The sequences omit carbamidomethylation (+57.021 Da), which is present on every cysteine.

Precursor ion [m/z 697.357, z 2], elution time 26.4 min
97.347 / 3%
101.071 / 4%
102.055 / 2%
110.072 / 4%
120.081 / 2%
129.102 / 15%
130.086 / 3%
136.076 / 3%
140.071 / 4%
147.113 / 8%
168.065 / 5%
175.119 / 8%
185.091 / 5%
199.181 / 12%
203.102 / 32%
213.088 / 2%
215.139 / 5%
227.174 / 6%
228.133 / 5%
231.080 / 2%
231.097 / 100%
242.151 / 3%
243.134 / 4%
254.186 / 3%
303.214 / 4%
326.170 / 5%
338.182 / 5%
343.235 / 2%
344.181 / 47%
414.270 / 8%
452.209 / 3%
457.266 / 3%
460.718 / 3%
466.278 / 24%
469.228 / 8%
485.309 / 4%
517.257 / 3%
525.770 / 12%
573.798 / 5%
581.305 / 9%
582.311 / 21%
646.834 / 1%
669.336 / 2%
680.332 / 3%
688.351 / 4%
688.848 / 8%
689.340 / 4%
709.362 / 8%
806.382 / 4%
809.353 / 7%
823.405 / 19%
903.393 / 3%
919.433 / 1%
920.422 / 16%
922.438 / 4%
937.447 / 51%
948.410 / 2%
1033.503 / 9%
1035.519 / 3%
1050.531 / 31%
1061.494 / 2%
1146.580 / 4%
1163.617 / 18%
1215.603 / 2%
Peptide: TELLNNQDYRK
Match probability: 99%
PTMs: none
Molecular formula: C59H96N18O21
Share of listed intensity explained: 85%
Backbone bonds with an ion: 10 of 10
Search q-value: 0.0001
Measured neutral mass: 1392.699 Da
Interpreted peaks:
101.071 imm(Q)
102.055 imm(E)
129.102 y1-H2O
130.086 y1-NH3
136.076 imm(Y)
147.113 y1
199.181 int LL-CO
203.102 a2
213.088 b2-H2O
215.139 int EL-CO
227.174 int LL
228.133 int LN
231.097 b2
243.134 int EL
303.214 y2
326.170 b3-H2O
344.181 b3
457.266 b4
460.718 y7-NH3++
466.278 y3
469.228 y7++
517.257 y8-NH3++
525.770 y8++
573.798 y9-NH3++
581.305 y4
582.311 y9++
646.834 y10++
688.351 precursor-H2O++
688.848 precursor-NH3++
709.362 y5
806.382 y6-NH3
823.405 y6
919.433 y7-H2O
920.422 y7-NH3
937.447 y7
1033.503 y8-NH3
1050.531 y8
1146.580 y9-NH3
1163.617 y9

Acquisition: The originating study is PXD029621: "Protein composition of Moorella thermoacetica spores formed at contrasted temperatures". In terms of species, the sample is from Moorella thermoacetica ATCC 39073. Recorded for this sample: strain: ATCC 39073; material: spores; treatment: sporulation at 55 °C; medium: meat liver agar; extract: total spore protein extract. Protease: trypsin. These are HCD spectra acquired on Exactive Plus.